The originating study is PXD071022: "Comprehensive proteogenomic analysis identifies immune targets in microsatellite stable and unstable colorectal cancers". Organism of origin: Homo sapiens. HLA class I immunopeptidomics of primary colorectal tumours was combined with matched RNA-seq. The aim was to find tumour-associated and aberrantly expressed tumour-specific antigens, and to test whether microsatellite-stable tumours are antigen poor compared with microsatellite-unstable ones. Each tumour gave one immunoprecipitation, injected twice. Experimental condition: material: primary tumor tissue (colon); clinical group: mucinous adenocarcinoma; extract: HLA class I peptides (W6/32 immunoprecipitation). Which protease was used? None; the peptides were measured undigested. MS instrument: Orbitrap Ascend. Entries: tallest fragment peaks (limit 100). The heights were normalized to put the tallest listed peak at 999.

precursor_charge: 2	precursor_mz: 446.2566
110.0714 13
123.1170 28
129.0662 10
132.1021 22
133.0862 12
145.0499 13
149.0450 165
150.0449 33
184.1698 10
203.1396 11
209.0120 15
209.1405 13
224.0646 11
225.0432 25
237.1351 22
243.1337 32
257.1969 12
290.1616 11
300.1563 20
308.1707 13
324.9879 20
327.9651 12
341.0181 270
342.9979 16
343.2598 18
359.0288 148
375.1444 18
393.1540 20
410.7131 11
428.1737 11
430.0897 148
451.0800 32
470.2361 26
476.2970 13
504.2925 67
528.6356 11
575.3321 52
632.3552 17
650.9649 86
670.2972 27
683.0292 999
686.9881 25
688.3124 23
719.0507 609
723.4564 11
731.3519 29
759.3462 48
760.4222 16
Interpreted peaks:
- 132.1021: y1
- 237.1351: b2
- 308.1707: b3
- 504.2925: b5
- 575.3321: b6
- 632.3552: b7
- 760.4222: b8
- 243.1337: y2-NH3
- 300.1563: y3-NH3
- 290.1616: b3-H2O
- 209.1405: a2
- 476.2970: a5
- 110.0714: immonium H
Proposed peptide: HVAPVAGQL (90%)
Modifications: none
Monoisotopic mass: 890.4974 Da
Error: +1.4 ppm
Backbone bonds with an ion: 6 of 8
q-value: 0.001
Measured neutral mass: 890.499 Da
Residues whose order the peaks leave open: H1-V2, P4-V5